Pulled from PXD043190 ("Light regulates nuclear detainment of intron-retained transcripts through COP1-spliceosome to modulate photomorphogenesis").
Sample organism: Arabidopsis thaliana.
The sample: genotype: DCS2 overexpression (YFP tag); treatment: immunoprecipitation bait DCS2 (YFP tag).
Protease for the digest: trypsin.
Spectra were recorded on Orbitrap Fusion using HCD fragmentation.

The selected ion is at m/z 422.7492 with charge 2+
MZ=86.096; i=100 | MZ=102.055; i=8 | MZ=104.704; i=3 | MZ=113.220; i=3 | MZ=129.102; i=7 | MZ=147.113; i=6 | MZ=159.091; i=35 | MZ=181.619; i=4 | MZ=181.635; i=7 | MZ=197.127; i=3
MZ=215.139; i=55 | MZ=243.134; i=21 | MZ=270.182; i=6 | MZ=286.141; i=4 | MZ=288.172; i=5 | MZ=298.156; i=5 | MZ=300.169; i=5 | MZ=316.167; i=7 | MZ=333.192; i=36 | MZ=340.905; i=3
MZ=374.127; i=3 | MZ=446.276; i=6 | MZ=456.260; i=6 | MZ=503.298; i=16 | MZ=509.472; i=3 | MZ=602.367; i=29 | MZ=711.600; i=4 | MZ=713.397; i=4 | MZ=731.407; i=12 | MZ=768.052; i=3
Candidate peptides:
  LEVGLWK | confident, 99%
Modified residues: none; Molecular formula: C41H65N9O10; Theoretical neutral mass: 843.4854 Da; Intensity explained: 89%; Cleavages seen: 6 of 6; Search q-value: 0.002; Cleavage: one end was not made by the enzyme
Explained peaks: imm(L/I) (86.096), imm(E) (102.055), y1-H2O (129.102), y1 (147.113), imm(W) (159.091), a2 (215.139), b2 (243.134), internal-VGL (270.182), internal-EVG (286.141), internal-LW (300.169), y2-NH3 (316.167), y2 (333.192), y3 (446.276), internal-VGLW (456.260), y4 (503.298), y5 (602.367), y6-H2O (713.397), y6 (731.407)